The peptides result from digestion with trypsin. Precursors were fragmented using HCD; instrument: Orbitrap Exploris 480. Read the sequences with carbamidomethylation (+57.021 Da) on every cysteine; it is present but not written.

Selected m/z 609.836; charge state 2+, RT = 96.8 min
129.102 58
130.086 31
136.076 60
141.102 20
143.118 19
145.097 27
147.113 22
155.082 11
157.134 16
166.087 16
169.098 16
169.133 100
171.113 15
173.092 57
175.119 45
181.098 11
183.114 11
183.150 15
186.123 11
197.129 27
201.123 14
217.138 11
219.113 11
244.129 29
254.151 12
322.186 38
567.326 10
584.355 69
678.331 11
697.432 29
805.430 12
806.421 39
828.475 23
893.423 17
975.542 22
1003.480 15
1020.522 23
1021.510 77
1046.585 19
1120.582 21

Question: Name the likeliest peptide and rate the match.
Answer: TAAFMLPAIQR
Assignment confidence: 99%

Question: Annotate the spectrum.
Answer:
* 584.355 = y5
* 173.092 = b2
* 175.119 = y1
* 697.432 = y6
* 244.129 = b3
* 145.097 = a2
* 828.475 = y7
* 975.542 = y8
* 1046.585 = y9
* 155.082 = b2-18
* 567.326 = y5-17

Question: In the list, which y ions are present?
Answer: y1, y5, y6, y7, y8 and y9.

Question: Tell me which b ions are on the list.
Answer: b2 and b3.

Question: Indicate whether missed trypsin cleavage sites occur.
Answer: There are none.

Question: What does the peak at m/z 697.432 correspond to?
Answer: For m/z 697.432, the assignment is y6: the last 6 residues (LPAIQR), charge 1+.